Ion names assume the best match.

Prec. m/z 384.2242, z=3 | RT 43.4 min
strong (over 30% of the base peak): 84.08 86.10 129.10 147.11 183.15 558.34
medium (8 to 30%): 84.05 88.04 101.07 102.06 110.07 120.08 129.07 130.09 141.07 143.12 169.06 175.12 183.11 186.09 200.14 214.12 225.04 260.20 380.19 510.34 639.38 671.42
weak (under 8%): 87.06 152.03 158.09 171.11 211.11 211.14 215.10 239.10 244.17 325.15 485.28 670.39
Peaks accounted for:
| m/z | ion |
|---|---|
| 147.11 | y1 +K |
| 260.20 | y2 +I |
| 510.34 | y4 +HI |
| 639.38 | y5 +E |
| 186.09 | b2 +GQ |
| 129.10 | y1-H2O |
| 130.09 | y1-NH3 |
| 169.06 | b2-NH3 |
| 158.09 | a2 |
| 380.19 | internal LEH |
| 84.05 | imm(E-H2O) |
| 84.08 | imm(K-NH3) |
| 86.10 | imm(L/I) |
| 87.06 | imm(N) |
| 101.07 | imm(Q) |
| 102.06 | imm(E) |
| 110.07 | imm(H) |
Rank 1: GQVNLEHIIK (near certain)
Modifications: none
Formula: C51H87N15O15
Calculated monoisotopic mass: 1149.6506 Da
Mass error: +0.1 ppm
Bonds covered: 5 of 9
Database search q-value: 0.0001
Protein match: Type III secretion apparatus protein, YscI/HrpB family (MXAN_2438, Q1D9L5)
Position in protein: 80-89
Taxon: Myxococcus xanthus
Stretches of unproven order: G1-Q2, V3-L5, H7-I8

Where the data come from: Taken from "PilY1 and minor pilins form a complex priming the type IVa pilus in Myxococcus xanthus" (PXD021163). organism=Myxococcus xanthus DK 1622. Experimental condition: strain: DK1622 derivative. Enzyme: trypsin. Which instrument? Q Exactive.